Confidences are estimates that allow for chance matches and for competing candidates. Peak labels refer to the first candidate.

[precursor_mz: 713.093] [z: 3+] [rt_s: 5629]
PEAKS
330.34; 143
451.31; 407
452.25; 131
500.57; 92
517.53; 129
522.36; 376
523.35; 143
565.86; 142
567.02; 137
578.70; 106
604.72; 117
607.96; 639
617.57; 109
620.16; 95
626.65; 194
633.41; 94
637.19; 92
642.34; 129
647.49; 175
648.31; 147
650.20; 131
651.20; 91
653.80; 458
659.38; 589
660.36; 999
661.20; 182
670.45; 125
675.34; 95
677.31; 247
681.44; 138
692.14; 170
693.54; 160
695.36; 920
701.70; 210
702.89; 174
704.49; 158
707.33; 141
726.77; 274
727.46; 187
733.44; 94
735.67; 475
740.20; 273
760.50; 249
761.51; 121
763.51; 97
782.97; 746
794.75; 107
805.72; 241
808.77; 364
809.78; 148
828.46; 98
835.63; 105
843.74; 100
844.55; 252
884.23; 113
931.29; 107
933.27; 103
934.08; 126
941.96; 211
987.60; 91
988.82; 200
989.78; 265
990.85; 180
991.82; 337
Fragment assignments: y1+ at 451.31, y2+ at 522.36, y3+ at 659.38, y6+ at 987.60, b3+ at 647.49, b4+ at 760.50, b9++ at 626.65, b11++ at 740.20, b12++ at 808.77, parent-H2O+++ at 707.33, y1+ 13C at 452.25, y2+ 13C at 523.35, b4+ 13C at 761.51
ID: [TMTpro]-TQLIFGSVTNIHAK[TMTpro]
ID confidence: high, 90%
Modifications: a TMTpro tag on the N-terminus and a TMTpro tag on K14
Elemental formula: C85[13C]14H163N21[15N]4O26
Calculated mass: 2136.2552 Da
Backbone bonds with an ion: 7 of 13
Protein: Anaphase-promoting complex subunit 1 (Anapc1, A6HQ36)
Position in protein: 464-477
Measured neutral mass: 2136.257 Da
Order taken from the database: T1-L3, F5-V8, N10-I11

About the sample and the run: Sample source (organism): Rattus norvegicus. Proteome and phosphoproteome of rat supraoptic nucleus (neuronal cell bodies) and neurointermediate lobe (axonal terminals) were compared between control rats and rats water-deprived for 48 hours. Samples were TMTpro 16-plex labelled, pooled and fractionated by high pH reversed-phase chromatography before LC-MS/MS. Sample details: strain: Sprague Dawley; material: supraoptic nucleus (neuronal cell bodies); group: treatments mixed within TMT plex: control and 48 h water deprivation; fraction: 12. Digestion was done with trypsin. The fragmentation method was CID, and the measurements were made on Orbitrap Fusion Lumos. Low-resolution MS/MS; allow 0.5 m/z on fragment masses.